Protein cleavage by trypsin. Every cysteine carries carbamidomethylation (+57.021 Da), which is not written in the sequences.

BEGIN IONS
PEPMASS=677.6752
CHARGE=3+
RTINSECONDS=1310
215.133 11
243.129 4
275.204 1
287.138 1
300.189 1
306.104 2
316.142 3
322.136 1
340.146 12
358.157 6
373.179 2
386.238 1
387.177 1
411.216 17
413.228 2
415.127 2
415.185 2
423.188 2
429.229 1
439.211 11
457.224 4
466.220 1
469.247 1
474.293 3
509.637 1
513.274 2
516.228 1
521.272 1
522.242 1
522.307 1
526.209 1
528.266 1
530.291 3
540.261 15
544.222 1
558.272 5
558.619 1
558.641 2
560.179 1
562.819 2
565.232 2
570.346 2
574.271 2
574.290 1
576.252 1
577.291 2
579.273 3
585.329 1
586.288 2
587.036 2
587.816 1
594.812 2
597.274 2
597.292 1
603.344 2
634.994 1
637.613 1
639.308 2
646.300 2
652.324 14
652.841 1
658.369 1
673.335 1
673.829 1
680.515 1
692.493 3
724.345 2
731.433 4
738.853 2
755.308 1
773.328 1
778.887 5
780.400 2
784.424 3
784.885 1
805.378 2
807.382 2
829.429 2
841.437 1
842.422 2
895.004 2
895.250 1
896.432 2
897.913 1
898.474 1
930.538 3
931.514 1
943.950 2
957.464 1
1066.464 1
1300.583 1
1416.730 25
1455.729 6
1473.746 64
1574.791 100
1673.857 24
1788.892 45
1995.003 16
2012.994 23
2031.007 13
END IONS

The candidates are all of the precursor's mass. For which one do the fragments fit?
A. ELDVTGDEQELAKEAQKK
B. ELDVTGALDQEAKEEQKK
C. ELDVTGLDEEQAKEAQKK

ELDVTGLDEEQAKEAQKK, listed as C. Matched b and y ion counts: 13 for A, 10 for B and 17 for C.

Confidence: secure
Matched peaks: y2 +KK = 275.204; y4 +AQ = 474.293; y5 +E = 603.344; y6 +K = 731.433; y8 +QA = 930.538; y9(2+) +E = 530.291; y10(2+) +E = 594.812; y11(2+) +D = 652.324; y12 +L = 1416.730; y13 +G = 1473.746; y14 +T = 1574.791; y15 +V = 1673.857; y16 +D = 1788.892; b2 +EL = 243.129; b3 +D = 358.157; b4 +V = 457.224; b5 +T = 558.272; b12 = 1300.583; y3-NH3 = 386.238; y5-H2O = 585.329; y10-NH3(2+) = 586.288; y13-H2O = 1455.729; y14-H2O(2+) = 778.887; b3-H2O = 340.146; b4-H2O = 439.211; b5-H2O = 540.261; b6-H2O = 597.292; a4 = 429.229; prec = 2031.007